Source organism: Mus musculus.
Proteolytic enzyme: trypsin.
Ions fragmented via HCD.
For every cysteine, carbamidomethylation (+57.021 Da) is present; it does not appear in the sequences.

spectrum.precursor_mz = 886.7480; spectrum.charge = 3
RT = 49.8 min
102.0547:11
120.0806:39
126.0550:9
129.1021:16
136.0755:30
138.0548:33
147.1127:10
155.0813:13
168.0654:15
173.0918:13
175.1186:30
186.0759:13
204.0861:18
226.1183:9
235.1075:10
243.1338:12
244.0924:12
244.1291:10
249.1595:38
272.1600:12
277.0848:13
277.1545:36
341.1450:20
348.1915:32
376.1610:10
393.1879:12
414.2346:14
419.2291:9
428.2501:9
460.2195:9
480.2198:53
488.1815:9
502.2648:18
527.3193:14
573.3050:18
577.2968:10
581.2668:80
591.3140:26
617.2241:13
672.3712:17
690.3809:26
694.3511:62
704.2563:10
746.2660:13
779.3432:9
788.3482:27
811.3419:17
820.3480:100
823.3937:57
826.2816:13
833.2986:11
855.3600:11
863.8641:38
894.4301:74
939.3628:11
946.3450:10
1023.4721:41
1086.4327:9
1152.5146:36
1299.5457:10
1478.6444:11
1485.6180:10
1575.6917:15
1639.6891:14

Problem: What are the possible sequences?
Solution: LYAATAVIESPGGEM[Oxidation]EEAELTSW[Dioxidation]R [high, 85%]

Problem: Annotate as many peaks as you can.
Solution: 820.3480 -> y14²⁺ | 581.2668 -> y4 | 894.4301 -> y7 | 694.3511 -> y5 | 823.3937 -> y6 | 480.2198 -> y3 | 1023.4721 -> y8 | 249.1595 -> a2 | 863.8641 -> y15²⁺ | 1152.5146 -> y9 | 277.1545 -> b2 | 348.1915 -> b3 | 136.0755 -> imm. Y | 175.1186 -> y1 | 788.3482 -> y14-CH4SO²⁺ | 690.3809 -> b7 | 591.3140 -> b6 | 341.1450 -> internal PGGE | 502.2648 -> b5-H2O | 573.3050 -> b6-H2O | 672.3712 -> b7-H2O | 811.3419 -> y14-H2O²⁺ | 1575.6917 -> y14-CH4SO | 1639.6891 -> y14 | 155.0813 -> internal PG | 617.2241 -> internal PGGEM[Oxidation]E | 173.0918 -> internal AT | 277.0848 -> internal EM[Oxidation] | 244.0924 -> internal GGE | 272.1600 -> internal TAV | 393.1879 -> y2 | 243.1338 -> internal IE | 102.0547 -> imm. E | 1478.6444 -> y13-CH4SO | 244.1291 -> internal AAT | 1485.6180 -> y12 | 235.1075 -> internal YA | 376.1610 -> y2-NH3 | 1299.5457 -> y10 | 226.1183 -> internal AAT-H2O | 488.1815 -> internal PGGEM[Oxidation] | 419.2291 -> b4

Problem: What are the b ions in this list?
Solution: b2, b3, b4, b6 and b7.